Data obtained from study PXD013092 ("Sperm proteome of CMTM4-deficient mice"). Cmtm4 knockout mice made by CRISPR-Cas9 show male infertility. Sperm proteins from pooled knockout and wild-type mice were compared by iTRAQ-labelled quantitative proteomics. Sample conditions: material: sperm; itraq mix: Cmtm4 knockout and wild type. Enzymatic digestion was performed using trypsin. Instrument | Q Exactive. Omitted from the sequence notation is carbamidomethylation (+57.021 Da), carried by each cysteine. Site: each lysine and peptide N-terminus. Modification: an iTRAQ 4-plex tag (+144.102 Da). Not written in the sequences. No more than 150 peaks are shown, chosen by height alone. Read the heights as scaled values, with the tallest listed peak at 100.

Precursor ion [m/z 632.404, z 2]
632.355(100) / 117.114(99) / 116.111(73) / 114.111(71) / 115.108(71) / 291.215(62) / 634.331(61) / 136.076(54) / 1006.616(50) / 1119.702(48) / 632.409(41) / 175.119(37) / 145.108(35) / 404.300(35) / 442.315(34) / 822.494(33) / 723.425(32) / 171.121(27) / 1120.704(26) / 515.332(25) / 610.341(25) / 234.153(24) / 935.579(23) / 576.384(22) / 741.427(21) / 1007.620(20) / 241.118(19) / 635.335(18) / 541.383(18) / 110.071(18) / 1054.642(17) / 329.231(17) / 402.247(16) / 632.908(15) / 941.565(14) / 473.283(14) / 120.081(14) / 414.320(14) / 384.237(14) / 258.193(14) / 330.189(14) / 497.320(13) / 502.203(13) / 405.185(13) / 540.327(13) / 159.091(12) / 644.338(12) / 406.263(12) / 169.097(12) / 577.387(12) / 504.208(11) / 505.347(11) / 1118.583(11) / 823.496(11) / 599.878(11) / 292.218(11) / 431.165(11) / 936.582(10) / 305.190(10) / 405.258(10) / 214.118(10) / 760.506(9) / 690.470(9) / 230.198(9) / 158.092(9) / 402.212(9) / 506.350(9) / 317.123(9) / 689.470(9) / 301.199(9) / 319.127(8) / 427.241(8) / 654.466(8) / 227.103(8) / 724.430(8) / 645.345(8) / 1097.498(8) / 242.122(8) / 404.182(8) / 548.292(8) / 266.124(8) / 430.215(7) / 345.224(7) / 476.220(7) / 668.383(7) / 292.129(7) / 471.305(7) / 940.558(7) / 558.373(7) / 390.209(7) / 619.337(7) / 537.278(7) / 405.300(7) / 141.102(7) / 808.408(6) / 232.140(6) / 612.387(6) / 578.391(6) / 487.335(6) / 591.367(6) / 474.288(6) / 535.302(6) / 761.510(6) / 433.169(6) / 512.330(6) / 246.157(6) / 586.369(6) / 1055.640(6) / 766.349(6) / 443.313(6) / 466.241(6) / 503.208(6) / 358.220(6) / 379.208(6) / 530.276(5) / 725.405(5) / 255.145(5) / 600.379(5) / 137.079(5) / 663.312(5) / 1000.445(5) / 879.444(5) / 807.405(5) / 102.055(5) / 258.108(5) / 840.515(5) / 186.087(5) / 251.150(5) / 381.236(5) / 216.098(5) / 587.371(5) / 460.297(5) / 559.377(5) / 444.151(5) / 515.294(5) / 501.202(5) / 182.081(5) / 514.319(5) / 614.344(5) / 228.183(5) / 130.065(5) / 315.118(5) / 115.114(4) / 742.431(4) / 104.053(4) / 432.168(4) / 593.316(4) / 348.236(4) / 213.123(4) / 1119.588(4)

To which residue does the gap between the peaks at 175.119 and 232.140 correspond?
The observed gap, 57.021, agrees with the residue mass of glycine (G), 57.021.

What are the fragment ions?
y1 +R at 175.119, y2 +G at 232.140, y3 +L at 345.224, y4 +Q at 473.283, y5 +H at 610.341, y6 +L at 723.425, y7 +V at 822.494, y8 +L at 935.579, y9 +A at 1006.616, b1 +L at 258.193, b2 +A at 329.231, b3 +L at 442.315, b4 +V at 541.383, b5 +L at 654.466, b7^2 +HQ at 460.297, y1-NH3 at 158.092, y5-NH3 at 593.316, a1 at 230.198, a3 at 414.320, precursor^2 at 632.409, internal LHQ at 379.208, H immonium at 110.071, intact tag at 145.108, tag reporter at 114.111, tag reporter at 115.108, tag reporter at 115.114, tag reporter at 116.111, tag reporter at 117.114, y4 isotope at 474.288, precursor^2 isotope at 632.908, y6 isotope at 724.430, y7 isotope at 823.496, y8 isotope at 936.582, y9 isotope at 1007.620

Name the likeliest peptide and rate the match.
{"LALVLHQLGR": "confident"}

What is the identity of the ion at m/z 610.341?
Peak at m/z 610.341, assigned y5: the last 5 residues (HQLGR), charge 1+.

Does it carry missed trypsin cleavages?
None.

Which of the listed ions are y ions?
y1, y2, y3, y4, y5, y6, y7, y8 and y9.